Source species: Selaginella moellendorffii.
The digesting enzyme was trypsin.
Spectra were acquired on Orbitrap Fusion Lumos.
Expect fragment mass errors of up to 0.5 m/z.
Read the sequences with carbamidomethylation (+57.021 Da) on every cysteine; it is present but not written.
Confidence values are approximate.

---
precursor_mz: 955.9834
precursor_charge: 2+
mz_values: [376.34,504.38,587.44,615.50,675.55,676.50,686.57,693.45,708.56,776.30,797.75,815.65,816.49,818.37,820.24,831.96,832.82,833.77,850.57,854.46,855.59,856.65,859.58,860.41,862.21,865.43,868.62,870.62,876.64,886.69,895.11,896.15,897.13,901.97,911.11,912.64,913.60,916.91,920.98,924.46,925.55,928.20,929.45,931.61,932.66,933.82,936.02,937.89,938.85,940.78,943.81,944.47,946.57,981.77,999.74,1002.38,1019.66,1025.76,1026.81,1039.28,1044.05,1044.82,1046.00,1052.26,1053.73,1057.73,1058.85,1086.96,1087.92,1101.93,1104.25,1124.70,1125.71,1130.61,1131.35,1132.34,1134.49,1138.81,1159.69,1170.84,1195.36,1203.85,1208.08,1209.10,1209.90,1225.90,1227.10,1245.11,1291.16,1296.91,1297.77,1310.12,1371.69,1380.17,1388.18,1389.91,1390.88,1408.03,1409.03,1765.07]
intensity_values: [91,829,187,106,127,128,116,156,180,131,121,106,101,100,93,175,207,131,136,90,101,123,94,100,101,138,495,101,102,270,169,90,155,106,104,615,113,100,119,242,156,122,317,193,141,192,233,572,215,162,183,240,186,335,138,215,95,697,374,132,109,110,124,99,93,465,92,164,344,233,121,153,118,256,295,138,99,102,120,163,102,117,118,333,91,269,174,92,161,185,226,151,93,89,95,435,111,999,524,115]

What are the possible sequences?
  ASDLDIATVLGM(+15.99)GFPPYK	0.99

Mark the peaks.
[(1408.03, "b14+"), (504.38, "y4+"), (1025.76, "y9+"), (912.64, "y8+"), (1409.03, "b14+ isotope"), (868.62, "b9-H2O+"), (1389.91, "b14-H2O+"), (1026.81, "y9+ isotope"), (981.77, "b10-H2O+"), (886.69, "b9+"), (1225.90, "y11+"), (587.44, "a6+"), (1296.91, "y12+"), (708.56, "y6+"), (1124.70, "y10+"), (999.74, "b10+"), (1125.71, "y10+ isotope"), (1203.85, "b12+"), (686.57, "b7+"), (1765.07, "b17+"), (913.60, "y8+ isotope"), (1390.88, "b14-H2O+ isotope"), (615.50, "b6+"), (855.59, "y7+")]

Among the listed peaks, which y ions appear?
y4, y6, y7, y8, y9, y10, y11 and y12.

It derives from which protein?
Uncharacterized protein (SELMODRAFT_168461, D8R530), residues 647 to 664; the same sequence is also encoded elsewhere (other genes: 1).

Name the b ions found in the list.
b6, b7, b9, b10, b12, b14 and b17.